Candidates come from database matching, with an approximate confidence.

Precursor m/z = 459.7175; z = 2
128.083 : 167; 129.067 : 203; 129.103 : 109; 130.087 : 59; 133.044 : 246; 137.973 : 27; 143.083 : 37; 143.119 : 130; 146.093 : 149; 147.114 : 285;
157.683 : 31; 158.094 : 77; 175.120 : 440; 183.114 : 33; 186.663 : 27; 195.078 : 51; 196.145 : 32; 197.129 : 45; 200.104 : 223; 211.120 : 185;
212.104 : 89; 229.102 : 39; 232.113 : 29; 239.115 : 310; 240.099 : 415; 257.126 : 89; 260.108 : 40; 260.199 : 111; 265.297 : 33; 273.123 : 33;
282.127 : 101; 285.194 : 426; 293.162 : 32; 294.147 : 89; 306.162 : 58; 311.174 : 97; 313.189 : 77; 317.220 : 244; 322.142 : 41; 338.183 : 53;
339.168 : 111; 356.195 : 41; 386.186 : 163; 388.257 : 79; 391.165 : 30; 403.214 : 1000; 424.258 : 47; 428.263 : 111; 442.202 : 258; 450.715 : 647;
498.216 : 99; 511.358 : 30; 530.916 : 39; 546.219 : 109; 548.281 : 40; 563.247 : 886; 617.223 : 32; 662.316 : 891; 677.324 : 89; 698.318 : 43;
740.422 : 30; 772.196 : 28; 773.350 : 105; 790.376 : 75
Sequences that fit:
1. QQVC[+57.0215]PMR (0.99)
Mods: carbamidomethylation on C4 | Calculated monoisotopic mass: 917.4211 Da | Precursor error: -0.8 ppm | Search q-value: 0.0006 | Organism: Trichoplusia ni | Observed mass: 917.420 Da | Order not shown by the fragments: none
Peak identities:
ion	m/z
y3	403.214
y5	662.316
y4	563.247
parent-H2O(2+)	450.715
y1	175.120
b2-NH3	240.099
b2-H2O	239.115
Imm-C(cam)	133.044
y3-NH3	386.186
b3-NH3	339.168
y4-NH3	546.219
y6-NH3	773.350
y4(2+)	282.127
b4-H2O	498.216
b2	257.126
y1-NH3	158.094
y6	790.376
y2	306.162
b3-H2O	338.183
b3	356.195
internal VC[+57.0215]	260.108
internal PM	229.102
internal VC[+57.0215]-CO	232.113

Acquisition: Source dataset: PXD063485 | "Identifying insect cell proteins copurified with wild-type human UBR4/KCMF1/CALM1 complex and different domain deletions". Sample from Trichoplusia ni. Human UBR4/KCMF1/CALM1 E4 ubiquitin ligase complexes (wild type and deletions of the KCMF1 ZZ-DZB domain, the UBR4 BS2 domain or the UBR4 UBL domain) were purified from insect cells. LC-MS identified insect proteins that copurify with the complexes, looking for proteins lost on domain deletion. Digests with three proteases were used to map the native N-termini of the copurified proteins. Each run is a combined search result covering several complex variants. Sample conditions: strain: High Five cells; material: purified recombinant human UBR4/KCMF1/CALM1 complex with copurified insect proteins; extract: HisTrap affinity and size-exclusion purification. Proteins were digested with trypsin. Instrument: Orbitrap Exploris 480, HCD.